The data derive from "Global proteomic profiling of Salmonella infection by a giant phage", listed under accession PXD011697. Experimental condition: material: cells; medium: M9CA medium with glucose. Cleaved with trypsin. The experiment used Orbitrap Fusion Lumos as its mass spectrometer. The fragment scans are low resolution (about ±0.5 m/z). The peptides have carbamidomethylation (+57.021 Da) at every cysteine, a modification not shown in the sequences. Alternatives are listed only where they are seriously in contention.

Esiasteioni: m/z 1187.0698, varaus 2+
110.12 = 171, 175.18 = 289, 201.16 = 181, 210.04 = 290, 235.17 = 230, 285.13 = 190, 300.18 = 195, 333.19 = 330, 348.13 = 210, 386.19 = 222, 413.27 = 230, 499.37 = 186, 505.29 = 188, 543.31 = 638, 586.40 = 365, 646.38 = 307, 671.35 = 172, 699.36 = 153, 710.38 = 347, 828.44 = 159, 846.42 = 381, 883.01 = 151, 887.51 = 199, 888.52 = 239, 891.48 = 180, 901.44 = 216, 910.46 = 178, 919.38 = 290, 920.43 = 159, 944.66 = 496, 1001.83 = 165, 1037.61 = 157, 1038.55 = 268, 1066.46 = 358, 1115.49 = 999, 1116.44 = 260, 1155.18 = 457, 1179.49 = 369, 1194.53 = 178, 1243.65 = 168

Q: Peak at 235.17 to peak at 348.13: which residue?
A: Gap of 112.96 observed, consistent with residue mass 113.08 for leucine or isoleucine (L/I).

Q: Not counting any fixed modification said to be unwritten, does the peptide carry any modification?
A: Yes, the peptide carries oxidation on M18.

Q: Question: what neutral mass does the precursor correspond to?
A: Taking the proton mass 1.00728 off the m/z and then multiplying by 2 gives 2372.125 Da.

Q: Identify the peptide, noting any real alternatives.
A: SFIADFTHFKPGDTVPQM[Oxidation]YR, secure

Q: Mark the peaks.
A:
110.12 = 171 imm. H, 175.18 = 289 y(1), 201.16 = 181 unassigned, 210.04 = 290 unassigned, 235.17 = 230 b(2), 285.13 = 190 unassigned, 300.18 = 195 unassigned, 333.19 = 330 unassigned, 348.13 = 210 b(3), 386.19 = 222 unassigned, 413.27 = 230 unassigned, 499.37 = 186 unassigned, 505.29 = 188 unassigned, 543.31 = 638 unassigned, 586.40 = 365 unassigned, 646.38 = 307 b(11)++, 671.35 = 172 unassigned, 699.36 = 153 unassigned, 710.38 = 347 y(5), 828.44 = 159 unassigned, 846.42 = 381 unassigned, 883.01 = 151 unassigned, 887.51 = 199 unassigned, 888.52 = 239 unassigned, 891.48 = 180 a(8), 901.44 = 216 b(8)-H2O, 910.46 = 178 y(7), 919.38 = 290 b(8), 920.43 = 159 unassigned, 944.66 = 496 unassigned, 1001.83 = 165 unassigned, 1037.61 = 157 unassigned, 1038.55 = 268 a(9), 1066.46 = 358 b(9), 1115.49 = 999 unassigned, 1116.44 = 260 unassigned, 1155.18 = 457 unassigned, 1179.49 = 369 y(10), 1194.53 = 178 b(10), 1243.65 = 168 unassigned

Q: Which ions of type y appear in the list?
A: y1, y5, y7 and y10.

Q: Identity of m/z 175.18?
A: The annotation at m/z 175.18 is y(1), which stands for the last residue (R), charge 1+.

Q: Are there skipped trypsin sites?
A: Zero missed sites.

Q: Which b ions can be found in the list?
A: b2, b3, b8, b9, b10 and b11.